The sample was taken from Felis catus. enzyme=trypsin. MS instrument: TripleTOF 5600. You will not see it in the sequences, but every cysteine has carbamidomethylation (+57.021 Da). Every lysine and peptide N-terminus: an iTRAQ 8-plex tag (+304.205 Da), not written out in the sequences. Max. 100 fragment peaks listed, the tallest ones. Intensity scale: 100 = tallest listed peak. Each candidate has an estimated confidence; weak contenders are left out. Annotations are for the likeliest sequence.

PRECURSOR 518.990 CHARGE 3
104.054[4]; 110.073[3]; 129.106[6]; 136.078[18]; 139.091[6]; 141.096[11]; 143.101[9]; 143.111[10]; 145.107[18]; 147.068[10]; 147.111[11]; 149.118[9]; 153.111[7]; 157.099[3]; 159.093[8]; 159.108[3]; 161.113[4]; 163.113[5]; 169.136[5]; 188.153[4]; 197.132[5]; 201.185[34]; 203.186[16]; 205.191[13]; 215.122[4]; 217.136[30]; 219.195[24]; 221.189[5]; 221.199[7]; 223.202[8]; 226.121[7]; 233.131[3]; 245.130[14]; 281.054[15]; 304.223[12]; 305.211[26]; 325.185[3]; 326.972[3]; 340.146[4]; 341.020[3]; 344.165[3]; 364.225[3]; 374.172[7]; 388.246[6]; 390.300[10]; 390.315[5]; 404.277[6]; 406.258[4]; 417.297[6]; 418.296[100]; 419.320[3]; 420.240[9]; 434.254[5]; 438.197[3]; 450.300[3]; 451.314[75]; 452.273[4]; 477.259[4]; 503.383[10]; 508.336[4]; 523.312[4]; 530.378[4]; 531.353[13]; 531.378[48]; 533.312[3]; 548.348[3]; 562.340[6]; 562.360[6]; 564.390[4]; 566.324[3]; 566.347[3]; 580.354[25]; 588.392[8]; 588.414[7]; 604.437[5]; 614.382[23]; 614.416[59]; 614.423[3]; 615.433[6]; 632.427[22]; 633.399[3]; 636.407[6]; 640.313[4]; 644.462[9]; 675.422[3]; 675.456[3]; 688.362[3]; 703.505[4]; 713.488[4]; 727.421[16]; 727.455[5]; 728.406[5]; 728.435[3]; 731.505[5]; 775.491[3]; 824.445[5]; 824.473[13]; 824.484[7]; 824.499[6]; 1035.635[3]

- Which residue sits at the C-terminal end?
  K, lysine.

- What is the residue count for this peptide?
  Residue count: 8.

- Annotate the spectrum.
  451.314 y1 | 580.354 y2 | 727.421 y3 | 364.225 y3++ | 824.484 y4 | 418.296 b1 | 531.378 b2 | 632.427 b3 | 731.505 b4 | 562.360 y2-H2O | 614.416 b3-H2O | 713.488 b4-H2O | 390.300 a1 | 503.383 a2 | 604.437 a3 | 703.505 a4 | 374.172 int(PFE) | 305.211 cleaved tag

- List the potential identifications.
  - LLTVPFEK (confidence 99%)